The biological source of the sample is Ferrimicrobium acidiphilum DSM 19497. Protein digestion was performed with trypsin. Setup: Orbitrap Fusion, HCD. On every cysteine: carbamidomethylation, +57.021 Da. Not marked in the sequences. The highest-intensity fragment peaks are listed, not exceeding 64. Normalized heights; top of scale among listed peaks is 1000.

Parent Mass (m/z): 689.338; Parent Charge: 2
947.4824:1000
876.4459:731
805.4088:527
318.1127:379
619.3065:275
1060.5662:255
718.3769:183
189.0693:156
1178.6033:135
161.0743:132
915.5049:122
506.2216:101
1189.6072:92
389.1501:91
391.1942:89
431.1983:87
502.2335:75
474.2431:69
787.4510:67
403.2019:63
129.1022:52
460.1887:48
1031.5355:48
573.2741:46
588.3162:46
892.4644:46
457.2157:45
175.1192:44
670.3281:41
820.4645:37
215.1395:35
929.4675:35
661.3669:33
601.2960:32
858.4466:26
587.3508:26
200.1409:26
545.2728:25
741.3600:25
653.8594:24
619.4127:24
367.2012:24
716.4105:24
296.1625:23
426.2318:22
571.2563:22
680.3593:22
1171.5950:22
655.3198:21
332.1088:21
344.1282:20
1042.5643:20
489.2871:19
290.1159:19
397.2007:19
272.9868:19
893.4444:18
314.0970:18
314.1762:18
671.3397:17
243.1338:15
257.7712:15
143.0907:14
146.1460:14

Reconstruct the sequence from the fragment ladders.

Precursor record: m/z 689.338 | charge 2+ | neutral mass 1376.661 Da.

With water plus a proton (19.018) as the starting point, the y ladder from the C-terminus reads:
y1 175.1192: +156.1014 = R
y3 391.1942: +216.0750 = a gap that fits D + T, or E + S (order open)
y4 506.2216: +115.0274 = D
y5 619.3065: +113.0849 = L/I
y6 718.3769: +99.0704 = V
y7 805.4088: +87.0319 = S
y8 876.4459: +71.0371 = A
y9 947.4824: +71.0365 = A
y10 1060.5662: +113.0838 = L/I
y11 1189.6072: +129.0410 = E
From the last y ion to the whole peptide (MH+): 188.06 = a gap that fits G + M, or S + T (order open)

b series, reading in from the N-terminus, initial value a proton (1.007):
b2 189.0693: +188.0620 = a gap that fits G + M, or S + T (order open)
b3 318.1127: +129.0434 = E
b4 431.1983: +113.0856 = L/I
b5 502.2335: +71.0352 = A
b6 573.2741: +71.0406 = A

What the steps support is <188.0620>ELAASVLD<216.0750>R; they leave the rest open. Each L may be isoleucine.

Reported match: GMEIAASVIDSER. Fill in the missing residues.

The gap of 188.0620 is GM, calculated 188.062.
The gap of 216.0750 is SE, calculated 216.075.
Its calculated mass is 1376.661 Da, and the precursor gives 1376.661.

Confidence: very high
Peak identities: 175.1192 y1, 391.1942 y3, 506.2216 y4, 619.3065 y5, 718.3769 y6, 805.4088 y7, 403.2019 y7(2+), 876.4459 y8, 947.4824 y9, 474.2431 y9(2+), 1060.5662 y10, 1189.6072 y11, 189.0693 b2, 318.1127 b3, 431.1983 b4, 502.2335 b5, 573.2741 b6, 601.2960 y5-18, 929.4675 y9-18, 1042.5643 y10-18, 1171.5950 y11-18, 741.3600 b8-18, 161.0743 a2, 290.1159 a3, 545.2728 a6, 215.1395 EI-28 internal, 243.1338 EI internal, 314.0970 DSE-18 internal, 332.1088 DSE internal